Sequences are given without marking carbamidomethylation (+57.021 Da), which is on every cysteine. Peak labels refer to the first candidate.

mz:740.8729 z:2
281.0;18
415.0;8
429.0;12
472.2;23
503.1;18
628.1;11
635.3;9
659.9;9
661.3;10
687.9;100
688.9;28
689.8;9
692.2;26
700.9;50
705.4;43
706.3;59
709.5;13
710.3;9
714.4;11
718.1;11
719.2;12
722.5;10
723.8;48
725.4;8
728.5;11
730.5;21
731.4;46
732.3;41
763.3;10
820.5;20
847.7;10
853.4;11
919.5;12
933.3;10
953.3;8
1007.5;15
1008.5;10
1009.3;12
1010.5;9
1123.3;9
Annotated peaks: 472.2 = y4; 635.3 = y5; 692.2 = y6; 763.3 = y7; 820.5 = y8; 919.5 = y9; 661.3 = b6; 718.1 = b7; 1009.3 = b10; 731.4 = precursor-18^2+; 1010.5 = b10 isotope
Peptide: VESM(+15.99)VVGAGYPVEK
Estimated confidence: strong
Runners-up: none
Modifications: oxidation on M4 | Elemental formula: C65H105N15O22S | Mass error: +2.2 ppm | Intensity explained: 23% | Bonds covered: 6 of 13 | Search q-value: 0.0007 | Neutral mass: 1479.731 Da

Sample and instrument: The sample was obtained from Eubacterium limosum. Experimental condition: strain: ATCC 8486; genome: CP019962.1; material: cells; treatment: gamma-butyrobetaine as growth substrate; dose: 50 mM; medium: defined anaerobic low salt medium. Proteins were subjected to digestion with trypsin. The instrument was Orbitrap Fusion. Fragment m/z values are accurate only to about 0.5.